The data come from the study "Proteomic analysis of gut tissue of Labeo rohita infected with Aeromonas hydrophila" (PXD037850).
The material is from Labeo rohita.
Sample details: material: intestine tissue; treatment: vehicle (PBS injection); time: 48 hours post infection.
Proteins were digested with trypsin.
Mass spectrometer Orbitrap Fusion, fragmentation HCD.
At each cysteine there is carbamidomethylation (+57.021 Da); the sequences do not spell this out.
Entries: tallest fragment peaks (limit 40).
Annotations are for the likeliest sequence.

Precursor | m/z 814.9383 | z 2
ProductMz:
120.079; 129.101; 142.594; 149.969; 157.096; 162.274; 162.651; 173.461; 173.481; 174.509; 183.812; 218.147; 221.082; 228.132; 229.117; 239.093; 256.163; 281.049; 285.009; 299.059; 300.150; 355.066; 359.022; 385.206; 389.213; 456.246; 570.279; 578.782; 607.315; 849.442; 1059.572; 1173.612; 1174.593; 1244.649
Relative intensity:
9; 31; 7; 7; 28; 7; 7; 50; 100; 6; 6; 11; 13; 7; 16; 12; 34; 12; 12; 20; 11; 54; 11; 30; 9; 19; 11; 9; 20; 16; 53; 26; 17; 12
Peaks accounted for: immonium F = 120.079 | a1 = 129.101 | b1 = 157.096 | y2 = 218.147 | int(VE) = 229.117 | b2 = 256.163 | int(VEA) = 300.150 | b3 = 385.206 | y4 = 389.213 | b4 = 456.246 | b5 = 570.279 | y6 = 607.315 | y8 = 849.442 | y10 = 1059.572 | y11 = 1173.612 | y12 = 1244.649
Plausible peptides:
1. (carb)-IVEANPLLEAFGNAK [0.90]
Modified residues: carbamylation on the N-terminus | Molecular formula: C73H117N19O23 | Theoretical neutral mass: 1627.8570 Da | Mass error: +3.1 ppm | Bond coverage: 9 of 14 | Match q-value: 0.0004 | Precursor neutral mass: 1627.862 Da | Residues whose order the peaks leave open: P6-L7, L8-E9, A10-F11, G12-N13, A14-K15